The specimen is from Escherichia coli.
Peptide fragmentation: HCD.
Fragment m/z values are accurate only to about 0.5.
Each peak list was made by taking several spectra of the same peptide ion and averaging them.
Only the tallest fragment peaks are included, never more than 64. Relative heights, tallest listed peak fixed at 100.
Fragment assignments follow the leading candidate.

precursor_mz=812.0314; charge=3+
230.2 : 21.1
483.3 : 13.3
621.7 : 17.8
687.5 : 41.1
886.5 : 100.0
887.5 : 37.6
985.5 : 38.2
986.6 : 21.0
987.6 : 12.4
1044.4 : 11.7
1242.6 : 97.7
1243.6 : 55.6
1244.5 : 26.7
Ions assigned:
886.5 y8
985.5 y9
1242.6 y11
621.7 y11^2+
687.5 y12^2+
483.3 y4-17
1044.4 b9-17
887.5 y8 isotope
986.6 y9 isotope
1243.6 y11 isotope
Top hit: SN[Deamidated]QNTC[Carbamidomethyl]INQMPC[Carbamidomethyl]VSLGEPVER
Reliability: 0.20
Other candidates: SNQN[Deamidated]TC[Carbamidomethyl]INQMPC[Carbamidomethyl]VSLGEPVER (confidence 0.20); SNQNTC[Carbamidomethyl]IN[Deamidated]QMPC[Carbamidomethyl]VSLGEPVER (confidence 0.15); other (confidence 0.45)